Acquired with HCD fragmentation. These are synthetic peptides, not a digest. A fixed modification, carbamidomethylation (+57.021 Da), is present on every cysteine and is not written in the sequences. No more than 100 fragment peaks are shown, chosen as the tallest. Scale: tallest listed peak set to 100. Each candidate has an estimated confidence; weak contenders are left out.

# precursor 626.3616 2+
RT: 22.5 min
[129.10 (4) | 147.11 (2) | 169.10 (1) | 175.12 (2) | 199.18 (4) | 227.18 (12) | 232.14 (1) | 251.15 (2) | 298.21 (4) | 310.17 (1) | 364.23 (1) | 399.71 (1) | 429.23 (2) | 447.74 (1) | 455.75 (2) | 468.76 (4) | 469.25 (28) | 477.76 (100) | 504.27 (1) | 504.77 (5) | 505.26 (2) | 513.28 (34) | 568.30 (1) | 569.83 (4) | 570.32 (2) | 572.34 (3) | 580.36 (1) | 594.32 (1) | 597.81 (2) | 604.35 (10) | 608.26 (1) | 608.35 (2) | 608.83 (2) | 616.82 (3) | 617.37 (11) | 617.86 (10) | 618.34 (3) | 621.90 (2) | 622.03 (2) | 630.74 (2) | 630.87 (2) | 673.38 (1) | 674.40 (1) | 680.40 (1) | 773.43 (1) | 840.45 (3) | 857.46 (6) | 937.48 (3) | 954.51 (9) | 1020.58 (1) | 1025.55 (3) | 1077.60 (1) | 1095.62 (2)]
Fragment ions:
- y9++, 477.76
- y10++, 513.28
- y9-NH3++, 469.25
- b2, 227.18
- y9, 954.51
- y8, 857.46
- y10-NH3++, 504.77
- b3, 298.21
- y9-H2O++, 468.76
- a2, 199.18
- y9-NH3, 937.48
- y10, 1025.55
- y1, 175.12
- y8++, 429.23
- b11, 1077.60
- b7, 680.40
- y2, 232.14
- y6, 673.38
- y10-H2O++, 504.27
- AP internal, 169.10
- b10, 1020.58
Putative IDs:
  LLAPPSTPSRGR (near certain)
Mods: none
Monoisotopic mass: 1250.7095 Da
Measured neutral mass: 1250.709 Da
Stretches of unproven order: P5-S6, P8-R10